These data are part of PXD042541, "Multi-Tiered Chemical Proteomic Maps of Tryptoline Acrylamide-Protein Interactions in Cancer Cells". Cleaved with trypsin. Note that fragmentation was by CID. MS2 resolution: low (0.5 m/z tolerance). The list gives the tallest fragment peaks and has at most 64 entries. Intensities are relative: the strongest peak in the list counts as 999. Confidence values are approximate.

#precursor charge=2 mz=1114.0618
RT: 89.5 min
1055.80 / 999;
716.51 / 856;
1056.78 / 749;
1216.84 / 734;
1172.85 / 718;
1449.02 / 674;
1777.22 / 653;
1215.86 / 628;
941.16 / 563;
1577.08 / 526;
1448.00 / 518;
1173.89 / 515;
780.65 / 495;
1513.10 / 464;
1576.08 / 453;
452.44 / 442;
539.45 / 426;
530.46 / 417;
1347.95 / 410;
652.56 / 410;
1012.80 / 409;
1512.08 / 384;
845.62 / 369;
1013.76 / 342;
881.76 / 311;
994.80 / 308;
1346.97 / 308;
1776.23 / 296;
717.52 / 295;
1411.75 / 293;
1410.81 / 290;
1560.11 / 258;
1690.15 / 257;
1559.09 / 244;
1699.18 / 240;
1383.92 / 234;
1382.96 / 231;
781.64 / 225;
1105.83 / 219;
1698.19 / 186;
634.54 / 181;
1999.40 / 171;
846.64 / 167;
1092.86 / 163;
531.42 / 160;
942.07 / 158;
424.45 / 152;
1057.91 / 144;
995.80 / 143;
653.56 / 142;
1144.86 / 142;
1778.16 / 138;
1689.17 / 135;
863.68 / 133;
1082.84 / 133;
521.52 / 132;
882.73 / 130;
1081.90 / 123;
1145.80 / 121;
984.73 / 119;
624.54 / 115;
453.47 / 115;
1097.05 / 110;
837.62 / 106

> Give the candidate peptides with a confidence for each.
(tmtpro)-FSIQTMC(cam)PIEGEGNIAR
Assignment confidence: secure, 99%
Competing matches: none

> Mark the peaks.
530.46 [y5]; 716.51 [y7]; 845.62 [y8]; 1055.80 [y10]; 1215.86 [y11]; 1346.97 [y12]; 1448.00 [y13]; 1576.08 [y14]; 1689.17 [y15]; 1776.23 [y16]; 452.44 [b1]; 539.45 [b2]; 652.56 [b3]; 780.65 [b4]; 881.76 [b5]; 1012.80 [b6]; 1172.85 [b7]; 1382.96 [b9]; 1512.08 [b10]; 1698.19 [b12]; 521.52 [b2-H2O]; 634.54 [b3-H2O]; 863.68 [b5-H2O]; 994.80 [b6-H2O]; 424.45 [a1]; 624.54 [a3]; 984.73 [a6]; 1144.86 [a7]; 453.47 [b1 M+1]; 531.42 [y5 M+1]; 653.56 [b3 M+1]; 717.52 [y7 M+1]; 781.64 [b4 M+1]; 846.64 [y8 M+1]; 882.73 [b5 M+1]; 1056.78 [y10 M+1]; 1173.89 [b7 M+1]; 1383.92 [b9 M+1]; 1577.08 [y14 M+1]; 1699.18 [b12 M+1]

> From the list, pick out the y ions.
y5, y7, y8, y10, y11, y12, y13, y14, y15 and y16.

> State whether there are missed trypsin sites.
No missed cleavages.

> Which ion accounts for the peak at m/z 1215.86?
That's y11 at m/z 1215.86, in other words the last 11 residues (CPIEGEGNIAR), charge 1+.